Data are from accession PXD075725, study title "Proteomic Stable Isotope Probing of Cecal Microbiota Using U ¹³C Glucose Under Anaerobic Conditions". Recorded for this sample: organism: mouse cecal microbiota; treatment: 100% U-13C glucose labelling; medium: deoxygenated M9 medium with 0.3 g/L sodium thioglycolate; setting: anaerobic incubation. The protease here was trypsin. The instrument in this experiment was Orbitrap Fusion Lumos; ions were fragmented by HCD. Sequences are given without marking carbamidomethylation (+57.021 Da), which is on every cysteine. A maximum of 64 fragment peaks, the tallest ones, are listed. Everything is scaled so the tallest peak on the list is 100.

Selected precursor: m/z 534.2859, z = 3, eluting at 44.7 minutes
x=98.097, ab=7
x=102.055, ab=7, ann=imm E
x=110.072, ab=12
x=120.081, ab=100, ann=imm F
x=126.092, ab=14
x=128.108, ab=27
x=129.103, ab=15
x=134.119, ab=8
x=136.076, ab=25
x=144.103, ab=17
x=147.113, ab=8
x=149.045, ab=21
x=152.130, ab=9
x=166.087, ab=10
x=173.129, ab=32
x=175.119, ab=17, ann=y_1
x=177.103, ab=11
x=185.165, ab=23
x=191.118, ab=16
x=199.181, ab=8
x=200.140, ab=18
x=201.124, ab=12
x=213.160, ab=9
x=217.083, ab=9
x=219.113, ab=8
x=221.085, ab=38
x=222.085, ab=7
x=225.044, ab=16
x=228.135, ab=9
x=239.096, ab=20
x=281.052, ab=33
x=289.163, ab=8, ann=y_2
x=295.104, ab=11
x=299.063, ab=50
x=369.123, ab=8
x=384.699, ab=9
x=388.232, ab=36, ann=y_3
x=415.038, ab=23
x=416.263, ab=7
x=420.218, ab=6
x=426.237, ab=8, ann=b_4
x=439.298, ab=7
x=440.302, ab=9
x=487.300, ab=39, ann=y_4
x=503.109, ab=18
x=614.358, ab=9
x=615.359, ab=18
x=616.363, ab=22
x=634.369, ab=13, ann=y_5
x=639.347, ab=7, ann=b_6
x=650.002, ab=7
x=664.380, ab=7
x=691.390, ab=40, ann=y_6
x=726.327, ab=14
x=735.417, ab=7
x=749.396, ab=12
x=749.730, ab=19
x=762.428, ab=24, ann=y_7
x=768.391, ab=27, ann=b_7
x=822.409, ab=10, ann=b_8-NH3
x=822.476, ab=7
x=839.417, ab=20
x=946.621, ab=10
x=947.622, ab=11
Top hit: TPVQVNEAAGFVVNR
Match probability: 0.99
Calculated mass: 1599.8369 Da
Error: -0.6 ppm
Intensity explained: 31%
Cleavages seen: 10 of 14
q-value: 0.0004
Measured neutral mass: 1599.836 Da